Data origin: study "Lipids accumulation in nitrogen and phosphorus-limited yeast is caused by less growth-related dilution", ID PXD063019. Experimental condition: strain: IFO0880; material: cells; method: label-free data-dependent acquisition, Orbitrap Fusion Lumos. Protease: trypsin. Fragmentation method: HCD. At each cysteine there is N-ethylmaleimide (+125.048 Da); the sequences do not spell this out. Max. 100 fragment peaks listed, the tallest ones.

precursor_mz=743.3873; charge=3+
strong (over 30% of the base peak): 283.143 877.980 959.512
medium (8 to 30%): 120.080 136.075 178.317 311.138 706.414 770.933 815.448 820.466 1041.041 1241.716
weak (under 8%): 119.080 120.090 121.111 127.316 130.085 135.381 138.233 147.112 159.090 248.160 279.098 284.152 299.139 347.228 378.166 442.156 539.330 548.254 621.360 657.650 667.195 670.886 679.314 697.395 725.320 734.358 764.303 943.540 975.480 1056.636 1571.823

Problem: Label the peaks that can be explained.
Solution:
* 147.11 = y1 +K
* 248.16 = y2 +T
* 347.23 = y3 +V
* 815.45 = y7
* 943.54 = y8 +K
* 1056.64 = y9 +L
* 1241.72 = y11 +GQ
* 621.36 = y11^2
* 670.89 = y12^2 +V
* 706.41 = y13^2 +A
* 770.93 = y14^2 +E
* 820.47 = y15^2 +V
* 877.98 = y16^2 +D
* 959.51 = y17^2 +Y
* 1041.04 = y18^2 +Y
* 311.14 = b2 +FY
* 130.09 = y1-NH3
* 697.40 = y13-H2O^2
* 283.14 = a2
* 279.10 = int YD
* 378.17 = int YDV
* 120.08 = immonium F
* 136.08 = immonium Y

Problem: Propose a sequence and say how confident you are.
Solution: FYYDVEAVGQLKPEEIVTK, probability 99%

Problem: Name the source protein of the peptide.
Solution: DNA-directed RNA polymerase II subunit RPB3 (FGENESH: predicted gene_8.433, A0A0K3CJ91, Rhodotorula toruloides), residues 248 to 266 (other genes whose proteins hold it: 2).

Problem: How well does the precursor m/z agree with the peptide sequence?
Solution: Calculated m/z 743.3877 implies an error of -0.5 ppm.

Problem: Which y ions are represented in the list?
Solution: y1, y2, y3, y7, y8, y9, y11, y12, y13, y14, y15, y16, y17 and y18.